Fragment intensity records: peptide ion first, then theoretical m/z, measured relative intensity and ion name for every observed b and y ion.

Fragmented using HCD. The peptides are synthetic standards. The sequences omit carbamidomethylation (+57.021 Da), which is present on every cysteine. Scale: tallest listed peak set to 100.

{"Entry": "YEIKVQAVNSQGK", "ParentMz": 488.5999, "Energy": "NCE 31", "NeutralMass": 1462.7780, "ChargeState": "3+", "Mz": [147.113,204.134,293.113,332.193,381.213,406.197,416.732,419.225,465.754,529.801,533.268,586.343,632.336,633.361,650.865,703.373,761.419,831.432,832.456,930.500], "RelativeIntensity": [57,31,62,14,9,5,5,31,4,69,95,100,44,27,43,49,6,41,36,53], "ion": ["y1","y2","b2","y3","b6 2+","b3","b7 2+","y4","y9 2+","y10 2+","y5","y11 2+","y6","b5","y12 2+","y7","b6","y8","b7","y9"]}

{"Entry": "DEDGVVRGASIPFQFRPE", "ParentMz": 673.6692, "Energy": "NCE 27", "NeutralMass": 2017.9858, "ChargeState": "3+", "Mz": [245.077,245.113,338.674,360.104,401.214,417.125,450.215,460.735,493.731,516.194,517.277,548.283,550.273,598.799,676.341,702.873,752.407,771.363,801.941,823.410,830.452,887.965,899.422,920.462,986.454,1099.538], "RelativeIntensity": [10,5,1,3,3,2,2,100,5,2,2,11,1,2,19,2,7,1,1,12,7,20,2,49,15,31], "ion": ["b2","y2","y5 2+","b3","y3","b4","b9 2+","y7 2+","b10 2+","b5","y8 2+","y4","b11 2+","b12 2+","y5","y12 2+","y13 2+","b7","y14 2+","y6","y15 2+","y16 2+","b9","y7","b10","b11"]}

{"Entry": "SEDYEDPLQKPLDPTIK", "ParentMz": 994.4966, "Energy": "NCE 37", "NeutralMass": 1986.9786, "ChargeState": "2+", "Mz": [147.113,217.082,260.197,332.109,361.245,458.297,495.172,573.324,624.215,625.379,686.408,739.242,783.461,836.294,911.556,949.379,1039.615,1077.437,1152.699,1249.751,1364.778,1530.696], "RelativeIntensity": [18,35,28,79,11,100,7,8,4,3,2,6,47,1,13,4,2,2,2,9,2,1], "ion": ["y1","b2","y2","b3","y3","y4","b4","y5","b5","y11 2+","y6","b6","y7","b7","y8","b8","y9","b9","y10","y11","y12","b13"]}

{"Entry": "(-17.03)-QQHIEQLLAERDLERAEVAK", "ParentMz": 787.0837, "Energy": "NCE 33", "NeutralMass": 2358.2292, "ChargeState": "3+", "Mz": [147.113,218.150,240.098,317.218,377.157,490.241,593.831,619.283,658.352,665.349,673.399,693.870,722.863,747.342,750.412,806.954,860.426,870.984,915.526,935.505,992.047,1022.016,1030.553,1060.577,1107.069], "RelativeIntensity": [9,7,6,3,100,21,8,10,2,5,3,10,3,8,10,18,4,25,8,91,48,4,2,10,4], "ion": ["y1","y2","b2","y3","b3","b4","y10 2+","b5","y11 2+","b11 2+","y6","y12 2+","b12 2+","b6","y13 2+","y14 2+","b7","y15 2+","y8","y16 2+","y17 2+","b17 2+","y9","y18 2+","b19 2+"]}

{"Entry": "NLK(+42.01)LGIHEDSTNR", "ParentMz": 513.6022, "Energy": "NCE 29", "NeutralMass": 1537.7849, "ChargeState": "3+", "Mz": [175.119,228.134,341.218,390.210,398.240,429.689,477.242,486.231,514.741,571.283,592.269,656.336,712.878,721.311,858.370,971.454,1028.476], "RelativeIntensity": [3,9,5,1,13,27,10,5,34,68,9,100,12,16,15,2,8], "ion": ["y1","b2","b6 2+","y3","b3","y7 2+","y4","y8 2+","y9 2+","y10 2+","y5","y11 2+","y12 2+","y6","y7","y8","y9"]}

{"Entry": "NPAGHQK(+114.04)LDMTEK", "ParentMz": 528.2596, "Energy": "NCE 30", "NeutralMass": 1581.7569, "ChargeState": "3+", "Mz": [147.113,212.103,276.155,283.140,377.203,489.750,508.244,538.268,553.779,622.309,623.271,650.819,686.338,734.864,736.355,978.492,1106.551], "RelativeIntensity": [27,15,8,3,12,3,35,5,7,23,57,75,100,80,53,8,8], "ion": ["y1","b2","y2","b3","y3","y7 2+","y4","b9 2+","y8 2+","y9 2+","y5","y10 2+","y11 2+","y12 2+","y6","y7","y8"]}

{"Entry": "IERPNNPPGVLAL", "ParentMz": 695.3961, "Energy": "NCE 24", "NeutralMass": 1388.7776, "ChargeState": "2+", "Mz": [132.102,203.139,243.134,316.223,399.235,411.217,415.292,459.743,488.254,537.788,569.366,594.330,610.331,629.849,638.854,666.419,724.374,780.461,821.426,975.501,991.557,1074.569,1147.658,1187.653,1258.690], "RelativeIntensity": [8,32,3,20,16,4,2,2,13,86,7,97,4,100,1,34,41,2,5,7,7,45,2,20,4], "ion": ["y1","y2","b2","y3","b3","b7 2+","y4","b8 2+","b9 2+","b10 2+","y6","b11 2+","b5","b12 2+","y12 2+","y7","b6","y8","b7","b9","y10","b10","y11","b11","b12"]}

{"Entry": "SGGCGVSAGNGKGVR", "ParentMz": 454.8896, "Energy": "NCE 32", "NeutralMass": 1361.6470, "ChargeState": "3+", "Mz": [145.061,175.119,202.082,258.666,274.187,315.688,331.209,344.198,362.113,379.717,419.134,423.233,459.304,472.767,501.278,516.325,518.203,581.293,609.804,630.368,638.315,687.390,758.427,845.459,944.527,1001.549], "RelativeIntensity": [35,10,13,3,1,5,18,20,5,26,3,100,4,17,55,16,2,11,9,9,7,41,21,60,4,8], "ion": ["b2","y1","b3","y5 2+","y2","y6 2+","y3","y7 2+","b4","y8 2+","b5","y9 2+","y4","y10 2+","y11 2+","y5","b6","y12 2+","y13 2+","y6","y14 2+","y7","y8","y9","y10","y11"]}

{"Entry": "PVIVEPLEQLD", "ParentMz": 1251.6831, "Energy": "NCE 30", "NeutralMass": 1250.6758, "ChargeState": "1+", "Mz": [134.045,197.128,247.129,310.213,375.187,409.281,504.230,538.324,617.314,635.376,714.367,748.460,843.409,877.503,1005.562,1118.646], "RelativeIntensity": [5,59,6,77,8,40,6,59,2,15,100,11,9,13,12,6], "ion": ["y1","b2","y2","b3","y3","b4","y4","b5","y5","b6","y6","b7","y7","b8","b9","b10"]}

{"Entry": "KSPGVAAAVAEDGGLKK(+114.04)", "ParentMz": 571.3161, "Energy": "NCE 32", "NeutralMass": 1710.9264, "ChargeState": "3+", "Mz": [216.134,261.156,270.661,306.179,308.692,313.187,341.698,366.206,389.251,391.232,466.246,469.277,502.335,515.780,540.314,559.356,611.351,616.378,682.388,731.405,748.907,781.457,852.494,860.447,931.484,1030.553,1101.590], "RelativeIntensity": [7,10,4,15,2,7,18,3,34,11,4,5,13,5,16,13,31,48,100,58,4,43,17,48,58,11,5], "ion": ["b2","y1","b6 2+","b7 2+","y5 2+","b3","b8 2+","y6 2+","y2","b9 2+","y8 2+","b5","y3","y9 2+","b6","y4","b7","y5","b8","y6","y15 2+","b9","b10","y7","y8","y9","y10"]}

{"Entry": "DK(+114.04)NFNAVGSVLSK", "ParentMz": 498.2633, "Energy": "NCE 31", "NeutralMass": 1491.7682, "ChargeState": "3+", "Mz": [147.113,234.145,310.145,345.213,347.229,358.172,367.167,402.685,446.297,472.215,533.329,590.351,619.283,689.419,733.326,760.456,804.363,874.499], "RelativeIntensity": [6,14,1,3,14,5,7,6,4,6,8,100,7,24,8,9,25,2], "ion": ["y1","y2","b4 2+","y7 2+","y3","b2","b5 2+","b6 2+","y4","b3","y5","y6","b4","y7","b5","y8","b6","y9"]}